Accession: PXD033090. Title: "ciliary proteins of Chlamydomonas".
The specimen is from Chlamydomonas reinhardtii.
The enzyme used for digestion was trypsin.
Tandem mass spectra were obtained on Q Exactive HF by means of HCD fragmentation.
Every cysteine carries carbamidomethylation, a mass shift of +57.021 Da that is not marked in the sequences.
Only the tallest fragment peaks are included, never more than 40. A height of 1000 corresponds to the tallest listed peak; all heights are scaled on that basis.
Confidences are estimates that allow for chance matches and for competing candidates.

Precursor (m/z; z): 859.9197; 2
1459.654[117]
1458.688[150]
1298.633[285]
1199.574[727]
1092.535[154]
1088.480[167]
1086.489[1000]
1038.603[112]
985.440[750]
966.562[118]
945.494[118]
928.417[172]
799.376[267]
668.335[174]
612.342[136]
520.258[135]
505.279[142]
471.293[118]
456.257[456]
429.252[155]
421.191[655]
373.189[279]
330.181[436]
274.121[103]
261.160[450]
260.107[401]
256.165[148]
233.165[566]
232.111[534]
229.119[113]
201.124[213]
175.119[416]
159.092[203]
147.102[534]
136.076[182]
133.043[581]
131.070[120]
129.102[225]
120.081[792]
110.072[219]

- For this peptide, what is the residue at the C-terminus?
  R, that is, arginine.

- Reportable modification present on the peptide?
  No modifications to list.

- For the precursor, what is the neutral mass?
  (m/z − 1.00728) × 2 = 1717.825 Da.

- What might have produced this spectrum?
  FLCVLTGEMYSGSVR, 99%

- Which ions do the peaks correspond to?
  175.119 -> y(1) +R | 668.335 -> y(6) | 799.376 -> y(7) +M | 928.417 -> y(8) +E | 985.440 -> y(9) +G | 1086.489 -> y(10) +T | 1199.574 -> y(11) +L | 1298.633 -> y(12) +V | 261.160 -> b(2) +FL | 421.191 -> b(3) +C | 520.258 -> b(4) +V | 233.165 -> a(2) | 232.111 -> internal-CV-CO | 260.107 -> internal-CV | 274.121 -> internal-LC | 373.189 -> internal-LCV | 120.081 -> immonium F | 133.043 -> immonium C(cam) | 136.076 -> immonium Y

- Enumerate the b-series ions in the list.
  b2, b3 and b4.

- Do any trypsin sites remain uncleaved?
  There are none.

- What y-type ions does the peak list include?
  y1, y6, y7, y8, y9, y10, y11 and y12.

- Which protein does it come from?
  Uncharacterized protein (CHLRE_03g199871v5, A0A2K3DZJ7), residues 441 to 455.